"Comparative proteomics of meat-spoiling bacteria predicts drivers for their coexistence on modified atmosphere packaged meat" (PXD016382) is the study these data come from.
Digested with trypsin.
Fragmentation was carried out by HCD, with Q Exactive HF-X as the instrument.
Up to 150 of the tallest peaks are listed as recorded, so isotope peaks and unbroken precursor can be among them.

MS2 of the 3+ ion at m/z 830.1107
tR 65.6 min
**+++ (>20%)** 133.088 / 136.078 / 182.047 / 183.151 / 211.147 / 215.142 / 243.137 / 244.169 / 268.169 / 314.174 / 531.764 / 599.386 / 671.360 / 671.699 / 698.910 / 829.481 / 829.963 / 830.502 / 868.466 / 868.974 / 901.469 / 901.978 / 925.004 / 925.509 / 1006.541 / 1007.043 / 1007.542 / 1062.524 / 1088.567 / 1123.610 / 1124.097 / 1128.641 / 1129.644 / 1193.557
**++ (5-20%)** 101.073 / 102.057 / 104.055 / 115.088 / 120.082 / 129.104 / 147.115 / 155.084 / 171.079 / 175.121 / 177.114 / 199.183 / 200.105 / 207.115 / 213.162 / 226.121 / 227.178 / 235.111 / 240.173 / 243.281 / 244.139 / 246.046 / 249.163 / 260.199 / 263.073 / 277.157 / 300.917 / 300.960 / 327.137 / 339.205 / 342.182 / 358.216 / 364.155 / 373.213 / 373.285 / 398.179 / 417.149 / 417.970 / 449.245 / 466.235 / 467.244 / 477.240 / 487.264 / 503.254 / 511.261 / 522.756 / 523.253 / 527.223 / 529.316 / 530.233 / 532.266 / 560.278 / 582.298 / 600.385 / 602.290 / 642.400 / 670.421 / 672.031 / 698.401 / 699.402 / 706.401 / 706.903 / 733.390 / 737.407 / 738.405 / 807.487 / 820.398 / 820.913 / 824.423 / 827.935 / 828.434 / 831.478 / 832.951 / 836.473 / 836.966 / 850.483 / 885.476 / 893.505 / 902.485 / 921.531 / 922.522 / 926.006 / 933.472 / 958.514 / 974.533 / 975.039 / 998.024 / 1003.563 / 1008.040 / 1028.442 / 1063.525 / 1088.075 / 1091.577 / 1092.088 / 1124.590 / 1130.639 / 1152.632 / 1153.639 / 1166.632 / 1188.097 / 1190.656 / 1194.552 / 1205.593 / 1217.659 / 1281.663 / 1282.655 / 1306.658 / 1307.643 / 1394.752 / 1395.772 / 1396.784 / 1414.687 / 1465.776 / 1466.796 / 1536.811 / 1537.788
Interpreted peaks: y1 147.115 | y3 373.213 | y4 529.316 | y5 642.400 | y8 1003.563 | y9 1166.632 | y10 1281.663 | y11 1394.752 | y12 1465.776 | y12(2+) 733.390 | y13 1536.811 | y14(2+) 832.951 | y15(2+) 868.466 | y16(2+) 925.004 | y17(2+) 1006.541 | y18(2+) 1088.075 | b2 243.137 | b3 314.174 | b4 477.240 | b7 824.423 | y1-H2O 129.104 | y10-CH4SO 1217.659 | y17-NH3(2+) 998.024 | a2 215.142 | a4 449.245 | int(AQAA) 342.182 | int(EAY) 364.155 | int(AYYI) 511.261 | int(EAYY) 527.223 | immonium Q 101.073 | immonium E 102.057 | immonium M 104.055 | immonium Y 136.078 | b2 13C 244.139 | y15(2+) 13C 868.974 | y16(2+) 13C 925.509 | y16(2+) 13C2 926.006 | y17(2+) 13C 1007.043 | y17(2+) 13C2 1007.542 | y17(2+) 13C3 1008.040 | y18(2+) 13C 1088.567
Interpretation: IEAYYIAQAALDYTM[Oxidation]ILRPEK
Match confidence: 0.99
Runners-up: none
Calculated mass: 2487.2719 Da | Explained intensity: 38% | Neutral mass: 2487.310 Da